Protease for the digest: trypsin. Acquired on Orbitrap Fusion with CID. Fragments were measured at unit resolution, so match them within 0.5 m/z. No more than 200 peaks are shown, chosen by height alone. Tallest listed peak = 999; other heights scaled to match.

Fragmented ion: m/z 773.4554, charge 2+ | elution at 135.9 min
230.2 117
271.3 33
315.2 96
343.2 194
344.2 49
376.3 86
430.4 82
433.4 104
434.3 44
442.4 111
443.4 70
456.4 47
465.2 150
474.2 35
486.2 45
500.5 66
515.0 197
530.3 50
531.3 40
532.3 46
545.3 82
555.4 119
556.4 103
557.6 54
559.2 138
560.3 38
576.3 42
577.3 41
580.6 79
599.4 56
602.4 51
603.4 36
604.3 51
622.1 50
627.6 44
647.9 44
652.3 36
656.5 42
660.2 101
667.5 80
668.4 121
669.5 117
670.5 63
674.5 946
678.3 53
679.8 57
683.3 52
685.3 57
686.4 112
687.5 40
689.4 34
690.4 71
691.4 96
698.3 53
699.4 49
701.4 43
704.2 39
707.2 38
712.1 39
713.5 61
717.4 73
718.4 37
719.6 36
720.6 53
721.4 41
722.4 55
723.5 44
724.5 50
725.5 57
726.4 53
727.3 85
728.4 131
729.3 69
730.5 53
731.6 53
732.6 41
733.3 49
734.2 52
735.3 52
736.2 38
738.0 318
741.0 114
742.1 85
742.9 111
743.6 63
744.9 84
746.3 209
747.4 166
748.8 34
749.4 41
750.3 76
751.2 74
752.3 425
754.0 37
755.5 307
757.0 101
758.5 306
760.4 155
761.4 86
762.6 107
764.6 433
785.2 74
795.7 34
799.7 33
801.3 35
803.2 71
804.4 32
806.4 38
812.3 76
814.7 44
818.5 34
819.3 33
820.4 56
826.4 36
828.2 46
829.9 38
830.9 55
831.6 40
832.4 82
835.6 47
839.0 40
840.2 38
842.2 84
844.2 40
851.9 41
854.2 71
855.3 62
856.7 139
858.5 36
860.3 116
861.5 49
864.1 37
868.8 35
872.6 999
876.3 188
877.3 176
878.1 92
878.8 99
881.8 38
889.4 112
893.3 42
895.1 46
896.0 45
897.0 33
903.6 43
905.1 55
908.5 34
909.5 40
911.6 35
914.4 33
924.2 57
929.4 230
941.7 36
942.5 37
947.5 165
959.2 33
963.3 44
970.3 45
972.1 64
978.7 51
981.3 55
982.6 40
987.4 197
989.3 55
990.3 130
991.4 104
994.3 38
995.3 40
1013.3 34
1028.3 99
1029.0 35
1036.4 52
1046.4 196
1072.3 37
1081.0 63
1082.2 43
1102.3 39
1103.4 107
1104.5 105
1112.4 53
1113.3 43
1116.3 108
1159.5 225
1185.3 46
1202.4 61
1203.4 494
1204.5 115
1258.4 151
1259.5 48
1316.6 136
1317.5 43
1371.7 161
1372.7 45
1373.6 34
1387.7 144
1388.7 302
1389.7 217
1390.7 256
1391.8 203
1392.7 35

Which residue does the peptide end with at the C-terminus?
Arginine (R).

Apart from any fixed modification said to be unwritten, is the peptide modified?
Yes, record a TMT 6/10/11-plex tag on the N-terminus.

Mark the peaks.
a1 315.2
b1 343.2
b2 430.4
b3 559.2
b3 isotope 560.3
y5 599.4
y6-H2O 668.4
b4 674.5
y6 686.4
y6 isotope 687.5
a5 733.3
prec-H2O++ 764.6
b6-H2O 842.2
b6 860.3
b6 isotope 861.5
y8 872.6
b7-H2O 929.4
b7 947.5
y9 987.4
b8 1046.4
b9 1159.5
y11 1203.4
y11 isotope 1204.5
b10 1258.4
b10 isotope 1259.5
b11 1371.7
b11 isotope 1372.7

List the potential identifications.
[TMT6plex]-LSEDSVSVLVLR
Confidence: near certain

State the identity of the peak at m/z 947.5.
Assignment for m/z 947.5: b7, i.e. the first 7 residues (LSEDSVS), charge 1+.

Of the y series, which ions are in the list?
y5, y6, y8, y9 and y11.

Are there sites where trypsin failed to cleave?
It has none.

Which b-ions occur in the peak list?
b1, b2, b3, b4, b6, b7, b8, b9, b10 and b11.